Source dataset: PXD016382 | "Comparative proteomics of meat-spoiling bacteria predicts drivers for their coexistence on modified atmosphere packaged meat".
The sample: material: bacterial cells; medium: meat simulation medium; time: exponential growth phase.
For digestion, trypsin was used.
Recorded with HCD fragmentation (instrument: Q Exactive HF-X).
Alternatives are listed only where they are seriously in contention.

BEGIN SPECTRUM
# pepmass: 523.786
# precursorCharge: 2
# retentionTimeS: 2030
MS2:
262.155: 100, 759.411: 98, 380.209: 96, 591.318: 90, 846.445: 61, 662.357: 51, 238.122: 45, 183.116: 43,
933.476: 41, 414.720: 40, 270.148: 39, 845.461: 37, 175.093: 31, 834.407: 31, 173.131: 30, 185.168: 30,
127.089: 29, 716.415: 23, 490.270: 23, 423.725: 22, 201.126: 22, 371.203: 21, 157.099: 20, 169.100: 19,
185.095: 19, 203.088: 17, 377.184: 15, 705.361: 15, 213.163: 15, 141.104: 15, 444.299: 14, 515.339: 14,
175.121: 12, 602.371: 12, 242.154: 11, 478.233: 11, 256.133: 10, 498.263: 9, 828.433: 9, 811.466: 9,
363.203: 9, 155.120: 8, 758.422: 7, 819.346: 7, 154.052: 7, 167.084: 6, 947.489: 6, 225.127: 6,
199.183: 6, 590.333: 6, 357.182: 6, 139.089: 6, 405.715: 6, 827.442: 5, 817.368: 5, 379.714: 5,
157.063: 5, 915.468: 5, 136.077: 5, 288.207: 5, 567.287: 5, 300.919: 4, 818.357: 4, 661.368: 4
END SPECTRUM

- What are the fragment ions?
  y1 +R (175.121); y2 +S (262.155); y3 +T (363.203); y4 +D (478.233); y5 +I (591.318); y6 +N (705.361); y7 +E (834.407); y8 +L (947.489); b2 +VL (213.163); a2 (185.168); int(LEN) (357.182)

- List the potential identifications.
  VLENIDTSR
Confidence: firm, 99%
Probably mixed in: AMENSAGVLR, charge 2, m/z 524.27; its peaks: b2 (203.088); y2 (288.207); y4 (444.299); y5 (515.339); y6 (602.371); y7 (716.415); y8 (845.461)